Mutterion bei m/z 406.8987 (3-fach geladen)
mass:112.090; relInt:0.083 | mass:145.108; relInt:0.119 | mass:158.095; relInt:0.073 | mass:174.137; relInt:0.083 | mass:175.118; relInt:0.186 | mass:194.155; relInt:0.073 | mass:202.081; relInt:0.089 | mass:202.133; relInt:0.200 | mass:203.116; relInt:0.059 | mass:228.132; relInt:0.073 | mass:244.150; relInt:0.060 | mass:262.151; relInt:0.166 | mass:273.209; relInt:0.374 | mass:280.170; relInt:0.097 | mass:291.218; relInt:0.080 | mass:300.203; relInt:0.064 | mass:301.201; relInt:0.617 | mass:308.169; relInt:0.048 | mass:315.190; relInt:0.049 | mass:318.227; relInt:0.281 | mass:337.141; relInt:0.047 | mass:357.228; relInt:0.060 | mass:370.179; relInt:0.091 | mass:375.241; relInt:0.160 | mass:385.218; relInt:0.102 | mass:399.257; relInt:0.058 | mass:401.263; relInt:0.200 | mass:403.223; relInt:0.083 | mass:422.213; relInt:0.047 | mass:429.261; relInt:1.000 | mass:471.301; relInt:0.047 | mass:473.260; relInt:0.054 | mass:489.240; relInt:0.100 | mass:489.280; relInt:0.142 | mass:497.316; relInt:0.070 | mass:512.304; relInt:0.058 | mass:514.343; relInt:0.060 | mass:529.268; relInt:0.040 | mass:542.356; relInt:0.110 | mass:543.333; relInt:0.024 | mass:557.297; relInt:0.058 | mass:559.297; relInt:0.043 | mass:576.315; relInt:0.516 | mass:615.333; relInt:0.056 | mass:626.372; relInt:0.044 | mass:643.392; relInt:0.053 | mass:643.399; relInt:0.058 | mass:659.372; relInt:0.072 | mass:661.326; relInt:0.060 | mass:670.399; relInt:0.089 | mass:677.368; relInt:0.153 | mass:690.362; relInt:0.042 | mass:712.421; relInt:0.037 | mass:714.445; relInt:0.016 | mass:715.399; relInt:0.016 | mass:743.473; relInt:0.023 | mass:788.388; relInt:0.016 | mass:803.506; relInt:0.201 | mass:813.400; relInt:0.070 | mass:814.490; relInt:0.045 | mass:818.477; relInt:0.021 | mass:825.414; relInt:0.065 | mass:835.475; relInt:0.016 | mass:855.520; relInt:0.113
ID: [iTRAQ4plex]-GVQITSNISR
Confidence in the match: very strong, 99%
Monoisotopic mass: 1217.6850 Da; Precursor error: -8.8 ppm; Bond coverage: 9 of 9; Protein match: Uncharacterized protein (DN052_07885, A0A2W1K320)
Fragment ions:
- 158.10: y1-NH3
- 174.14: a1
- 175.12: y1
- 202.08: internal-SN
- 202.13: b1
- 262.15: y2
- 273.21: a2
- 301.20: b2
- 357.23: y3-H2O
- 375.24: y3
- 401.26: a3
- 429.26: b3
- 489.28: y4
- 559.30: y5-NH3
- 576.32: y5
- 626.37: b5-NH3
- 643.39: b5
- 677.37: y6
- 712.42: b6-H2O

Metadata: The sample under study is from Acidithiobacillus ferrooxidans ATCC 53993. Cleaved with trypsin. Instrument of acquisition: TripleTOF 5600.